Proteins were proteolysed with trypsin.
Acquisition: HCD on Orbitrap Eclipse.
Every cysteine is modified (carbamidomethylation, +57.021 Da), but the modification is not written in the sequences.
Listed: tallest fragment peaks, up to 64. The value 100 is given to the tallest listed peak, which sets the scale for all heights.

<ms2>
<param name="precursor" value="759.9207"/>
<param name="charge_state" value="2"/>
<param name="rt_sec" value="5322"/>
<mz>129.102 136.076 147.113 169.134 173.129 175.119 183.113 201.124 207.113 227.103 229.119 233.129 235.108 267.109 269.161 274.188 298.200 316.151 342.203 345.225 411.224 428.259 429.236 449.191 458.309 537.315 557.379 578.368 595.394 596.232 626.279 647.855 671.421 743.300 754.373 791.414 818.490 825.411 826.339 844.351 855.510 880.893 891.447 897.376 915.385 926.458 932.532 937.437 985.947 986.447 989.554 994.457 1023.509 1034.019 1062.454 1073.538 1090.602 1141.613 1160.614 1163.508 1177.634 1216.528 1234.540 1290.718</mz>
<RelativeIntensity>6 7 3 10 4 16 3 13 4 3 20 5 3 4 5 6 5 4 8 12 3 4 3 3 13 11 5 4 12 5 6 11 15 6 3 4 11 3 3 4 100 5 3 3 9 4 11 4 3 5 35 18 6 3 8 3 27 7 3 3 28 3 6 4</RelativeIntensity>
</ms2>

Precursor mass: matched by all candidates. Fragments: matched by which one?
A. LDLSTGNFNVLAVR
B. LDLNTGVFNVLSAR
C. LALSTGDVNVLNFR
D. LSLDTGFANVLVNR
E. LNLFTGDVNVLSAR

Answer: A (LDLSTGNFNVLAVR). For the b and y ions, the match counts are 15 for A, 5 for B, 1 for C, 6 for D and 1 for E.

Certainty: 99%
Peak assignments: y1 (175.119), a2 (201.124), b2 (229.119), y2 (274.188), int DLS (316.151), b3 (342.203), y3 (345.225), b4-H2O (411.224), b4 (429.236), y4 (458.309), y5 (557.379), y6 (671.421), y7 (818.490), y8 (932.532), y9 (989.554), y10 (1090.602), y11-NH3 (1160.614), y11 (1177.634), y12 (1290.718)
Looks chimeric with: HEEEAFTAFTAKPEDGLNPVPYPPLLR, 4+, precursor 760.39. Ions: b2 (267.109), y5 (595.394), b5 (596.232), b6 (743.300), b7 (844.351), y7 (855.510), b8 (915.385), b9 (1062.454), b10 (1163.508), b11 (1234.540)